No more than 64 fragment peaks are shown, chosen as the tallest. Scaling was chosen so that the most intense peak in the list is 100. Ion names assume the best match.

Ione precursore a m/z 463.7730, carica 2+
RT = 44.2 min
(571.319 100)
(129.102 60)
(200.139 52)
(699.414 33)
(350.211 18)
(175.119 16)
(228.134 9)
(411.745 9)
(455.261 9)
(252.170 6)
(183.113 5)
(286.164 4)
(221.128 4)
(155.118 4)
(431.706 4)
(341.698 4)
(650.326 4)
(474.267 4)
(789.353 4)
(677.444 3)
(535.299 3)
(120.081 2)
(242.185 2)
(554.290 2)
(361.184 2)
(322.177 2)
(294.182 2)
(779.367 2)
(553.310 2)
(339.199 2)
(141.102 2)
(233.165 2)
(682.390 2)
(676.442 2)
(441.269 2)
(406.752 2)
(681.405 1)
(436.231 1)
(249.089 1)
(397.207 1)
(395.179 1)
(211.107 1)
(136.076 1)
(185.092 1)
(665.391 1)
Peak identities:
175.119 y1 +R
361.184 y3 +AD
474.267 y4 +L
571.319 y5 +P
286.164 y5^2
699.414 y6 +K
350.211 y6^2
406.752 y7^2 +I
228.134 b2 +NI
553.310 y5-H2O
554.290 y5-NH3
681.405 y6-H2O
682.390 y6-NH3
341.698 y6-NH3^2
211.107 b2-NH3
339.199 b3-NH3
200.139 a2
455.261 precursor-NH3^2
242.185 internal IK
397.207 internal PLAD
Hits: {"NIKPLADR": 0.99}
Mods: none
Theoretical neutral mass: 925.5345 Da
Precursor error: -3.3 ppm
Observed mass: 925.531 Da
Order taken from the database: A6-D7
Likely also present: M(ox)EDVNFR, 2+, precursor 463.71. Ions: y3 436.231, y4 535.299, y5 650.326, y6 779.367

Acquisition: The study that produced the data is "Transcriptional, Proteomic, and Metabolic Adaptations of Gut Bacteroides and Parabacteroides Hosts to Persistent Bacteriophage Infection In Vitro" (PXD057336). Digestion enzyme: trypsin. Which instrument and fragmentation? Orbitrap Exploris 480 and HCD.